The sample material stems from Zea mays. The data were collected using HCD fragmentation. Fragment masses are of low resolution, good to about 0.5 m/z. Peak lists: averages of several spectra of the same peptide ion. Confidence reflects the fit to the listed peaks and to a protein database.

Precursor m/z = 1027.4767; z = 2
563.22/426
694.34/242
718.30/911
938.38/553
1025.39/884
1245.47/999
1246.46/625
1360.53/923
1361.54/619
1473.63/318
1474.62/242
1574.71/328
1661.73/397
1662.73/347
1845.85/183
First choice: AHALSTIDGYSGYGAEQGEK - good
Mods: none | Chemical formula: C88H132N24O33 | Monoisotopic mass: 2052.9389 Da | Matched intensity: 100% | Bond coverage: 9 of 19 | Stretches of unproven order: A1-H2, A3-L4, G9-Y10, G12-Y13, G14-K20
Annotation:
1245.47	y12
1360.53	y13
718.30	y7
1025.39	y10
1246.46	y12+i
1361.54	y13+i
938.38	y9
563.22	b6-H2O
1661.73	y16
1662.73	y16+i
1574.71	y15
1473.63	y14
694.34	b7
1474.62	y14+i
1845.85	y18